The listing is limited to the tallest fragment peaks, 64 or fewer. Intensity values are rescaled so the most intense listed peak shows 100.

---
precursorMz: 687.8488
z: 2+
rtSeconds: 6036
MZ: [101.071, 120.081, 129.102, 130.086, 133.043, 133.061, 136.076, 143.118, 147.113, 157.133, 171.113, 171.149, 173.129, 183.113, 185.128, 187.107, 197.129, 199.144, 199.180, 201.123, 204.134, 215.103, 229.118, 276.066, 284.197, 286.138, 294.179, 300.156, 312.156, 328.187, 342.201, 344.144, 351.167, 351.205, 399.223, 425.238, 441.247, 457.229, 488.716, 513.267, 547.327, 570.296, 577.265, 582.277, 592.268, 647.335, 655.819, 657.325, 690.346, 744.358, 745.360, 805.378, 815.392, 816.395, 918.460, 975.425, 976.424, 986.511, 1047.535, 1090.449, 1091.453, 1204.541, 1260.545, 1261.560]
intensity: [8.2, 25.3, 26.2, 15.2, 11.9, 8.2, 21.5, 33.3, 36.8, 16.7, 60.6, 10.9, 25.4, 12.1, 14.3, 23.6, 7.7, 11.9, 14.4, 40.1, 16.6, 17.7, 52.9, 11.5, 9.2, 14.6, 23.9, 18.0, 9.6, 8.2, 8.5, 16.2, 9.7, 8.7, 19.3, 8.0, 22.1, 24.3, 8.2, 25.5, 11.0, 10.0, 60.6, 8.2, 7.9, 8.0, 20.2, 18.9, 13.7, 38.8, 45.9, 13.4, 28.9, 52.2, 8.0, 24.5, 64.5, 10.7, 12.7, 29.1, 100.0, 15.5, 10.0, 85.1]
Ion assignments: y1 +K = 147.11 | y2 +G = 204.13 | y3 +M[+15.9949] = 351.17 | y5 +PE = 577.27 | y6 +I = 690.35 | y7 +D = 805.38 | y8 +L = 918.46 | b2 +LD = 229.12 | b3 +L = 342.20 | b4 +D = 457.23 | y1-H2O = 129.10 | y1-NH3 = 130.09 | y2-NH3 = 187.11 | y5-CH4SO = 513.27 | a2 = 201.12 | internal DLD = 344.14
Ranking:
* LDLDLDIPEM[+15.9949]GK (firm, 99%)
Modifications: oxidation on M10 | Chemical formula: C59H99N13O22S | Calculated monoisotopic mass: 1373.6748 Da | Matched intensity: 27% | Backbone bonds with an ion: 9 of 11 | Stretches of unproven order: L1-D2, P8-E9
Likely co-fragmented peptide: DVIASIETLDNGK, charge 2, m/z 687.86; its peaks: b2 = 215.10 | b3 = 328.19 | b4 = 399.22 | y6 = 647.34 | y10 = 1047.54

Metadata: The proteins had been digested by trypsin. Fragmented by HCD.